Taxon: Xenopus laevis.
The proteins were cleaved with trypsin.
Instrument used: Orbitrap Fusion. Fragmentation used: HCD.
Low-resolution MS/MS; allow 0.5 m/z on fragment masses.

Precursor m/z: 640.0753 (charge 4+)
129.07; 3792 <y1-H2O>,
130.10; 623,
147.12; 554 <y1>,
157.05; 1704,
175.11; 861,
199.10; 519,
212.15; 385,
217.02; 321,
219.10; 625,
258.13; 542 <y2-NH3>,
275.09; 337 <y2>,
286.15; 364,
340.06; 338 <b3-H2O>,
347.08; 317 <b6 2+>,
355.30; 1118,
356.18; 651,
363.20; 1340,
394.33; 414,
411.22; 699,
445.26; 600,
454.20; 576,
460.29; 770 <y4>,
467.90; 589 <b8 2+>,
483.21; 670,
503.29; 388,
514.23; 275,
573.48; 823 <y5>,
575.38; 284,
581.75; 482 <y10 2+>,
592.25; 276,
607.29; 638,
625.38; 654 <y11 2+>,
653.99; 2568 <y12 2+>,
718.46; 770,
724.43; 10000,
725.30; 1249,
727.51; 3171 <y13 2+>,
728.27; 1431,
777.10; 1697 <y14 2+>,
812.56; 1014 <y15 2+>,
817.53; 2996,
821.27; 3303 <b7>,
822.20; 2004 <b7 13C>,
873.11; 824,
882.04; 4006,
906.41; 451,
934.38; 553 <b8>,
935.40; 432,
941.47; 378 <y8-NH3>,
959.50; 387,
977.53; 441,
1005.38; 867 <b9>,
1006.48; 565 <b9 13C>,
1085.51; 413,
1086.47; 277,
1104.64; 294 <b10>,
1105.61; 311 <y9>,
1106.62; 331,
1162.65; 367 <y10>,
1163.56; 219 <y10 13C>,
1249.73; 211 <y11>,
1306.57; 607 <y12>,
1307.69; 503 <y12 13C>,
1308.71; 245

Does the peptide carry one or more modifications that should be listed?
No, there is none to report.

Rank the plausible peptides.
NSRYDGQIAVFGSGFQEQLGKQK
P(correct): 99%

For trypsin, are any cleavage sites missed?
2 skipped, after R3 and K21.

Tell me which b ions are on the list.
b6, b7, b8, b9 and b10.